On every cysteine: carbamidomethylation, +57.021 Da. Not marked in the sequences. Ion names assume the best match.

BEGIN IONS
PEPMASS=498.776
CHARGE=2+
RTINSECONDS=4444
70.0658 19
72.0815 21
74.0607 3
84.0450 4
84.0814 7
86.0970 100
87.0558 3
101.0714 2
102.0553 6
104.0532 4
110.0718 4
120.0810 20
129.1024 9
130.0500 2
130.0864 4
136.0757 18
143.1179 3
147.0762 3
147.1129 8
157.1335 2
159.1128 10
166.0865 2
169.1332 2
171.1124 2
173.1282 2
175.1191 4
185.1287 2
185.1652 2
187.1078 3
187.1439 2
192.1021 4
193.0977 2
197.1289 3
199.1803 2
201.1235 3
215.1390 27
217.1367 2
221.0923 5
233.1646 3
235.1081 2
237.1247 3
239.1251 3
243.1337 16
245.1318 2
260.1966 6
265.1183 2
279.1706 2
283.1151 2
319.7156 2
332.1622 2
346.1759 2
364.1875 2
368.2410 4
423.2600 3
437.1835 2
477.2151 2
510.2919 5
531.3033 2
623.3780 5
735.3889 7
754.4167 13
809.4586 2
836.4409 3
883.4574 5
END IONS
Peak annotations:
m/z 147.1129: y1
m/z 260.1966: y2
m/z 423.2600: y3
m/z 510.2919: y4
m/z 623.3780: y5
m/z 754.4167: y6
m/z 883.4574: y7
m/z 243.1337: b2
m/z 129.1024: y1-H2O
m/z 130.0864: y1-NH3
m/z 215.1390: a2
m/z 346.1759: a3
m/z 173.1282: int. LS-CO
m/z 201.1235: int. LS
m/z 217.1367: int. ML-CO
m/z 245.1318: int. ML
m/z 332.1622: int. MLS
m/z 364.1875: int. LSY
m/z 84.0450: immonium E-H2O
m/z 84.0814: immonium K-NH3
m/z 86.0970: immonium L/I
m/z 102.0553: immonium E
m/z 104.0532: immonium M
m/z 136.0757: immonium Y
Possible identities:
  LEMLSYLK, probability 99%
Mods: none
Formula: C46H77N9O13S
Theoretical neutral mass: 995.5362 Da
Intensity explained: 60%
From protein: valine--tRNA ligase (GL50803_0035428, E2RU00)
Position in protein: 479-486

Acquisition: Organism of origin: Giardia lamblia ATCC 50803. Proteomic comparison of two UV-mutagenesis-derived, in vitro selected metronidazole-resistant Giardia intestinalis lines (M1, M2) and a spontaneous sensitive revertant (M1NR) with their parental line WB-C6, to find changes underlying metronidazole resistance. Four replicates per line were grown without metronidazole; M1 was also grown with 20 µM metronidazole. Sample details: material: trophozoite cells; medium: TYI-S-33; strain: WB-C6; genotype: parental, metronidazole sensitive. Peptides were generated by digestion with trypsin. Data were collected with HCD fragmentation on Q Exactive Plus.